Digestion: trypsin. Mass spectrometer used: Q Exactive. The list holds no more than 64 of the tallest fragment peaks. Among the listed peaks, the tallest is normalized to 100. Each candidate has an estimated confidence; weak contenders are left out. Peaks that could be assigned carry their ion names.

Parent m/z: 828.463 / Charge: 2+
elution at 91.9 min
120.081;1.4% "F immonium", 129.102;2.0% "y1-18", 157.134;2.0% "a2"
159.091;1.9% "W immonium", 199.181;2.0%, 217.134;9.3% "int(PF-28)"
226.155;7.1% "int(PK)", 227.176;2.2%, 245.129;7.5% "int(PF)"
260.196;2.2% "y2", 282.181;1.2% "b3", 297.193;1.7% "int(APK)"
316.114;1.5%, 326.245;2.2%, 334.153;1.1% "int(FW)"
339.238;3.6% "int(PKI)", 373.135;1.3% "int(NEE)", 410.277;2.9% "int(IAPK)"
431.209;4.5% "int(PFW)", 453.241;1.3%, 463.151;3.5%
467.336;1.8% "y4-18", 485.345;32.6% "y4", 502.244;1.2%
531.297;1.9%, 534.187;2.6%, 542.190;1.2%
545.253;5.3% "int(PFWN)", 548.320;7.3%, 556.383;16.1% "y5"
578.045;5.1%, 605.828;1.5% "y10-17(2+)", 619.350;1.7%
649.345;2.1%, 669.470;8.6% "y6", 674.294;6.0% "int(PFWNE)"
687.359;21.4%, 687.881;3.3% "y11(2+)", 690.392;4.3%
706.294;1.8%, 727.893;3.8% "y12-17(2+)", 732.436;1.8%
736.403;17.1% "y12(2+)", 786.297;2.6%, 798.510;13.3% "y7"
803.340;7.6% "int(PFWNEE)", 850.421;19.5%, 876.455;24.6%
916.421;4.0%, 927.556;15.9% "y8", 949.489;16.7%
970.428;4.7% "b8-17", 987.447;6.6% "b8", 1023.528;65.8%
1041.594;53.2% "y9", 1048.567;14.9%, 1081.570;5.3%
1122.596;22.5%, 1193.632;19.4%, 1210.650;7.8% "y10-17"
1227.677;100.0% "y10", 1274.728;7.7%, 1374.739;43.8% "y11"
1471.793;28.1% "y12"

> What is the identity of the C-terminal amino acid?
K = lysine.

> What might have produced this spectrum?
ALPFWNEEIAPKIK [firm, 99%]

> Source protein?
Phosphoglycerate mutase 2 (Pgam2, O70250), residues 163 to 176.

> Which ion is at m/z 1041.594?
Ion: y9. m/z: 1041.594. Corresponds to the last 9 residues (NEEIAPKIK), charge 1+.

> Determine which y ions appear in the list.
y2, y4, y5, y6, y7, y8, y9, y10, y11 and y12.

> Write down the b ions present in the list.
b3 and b8.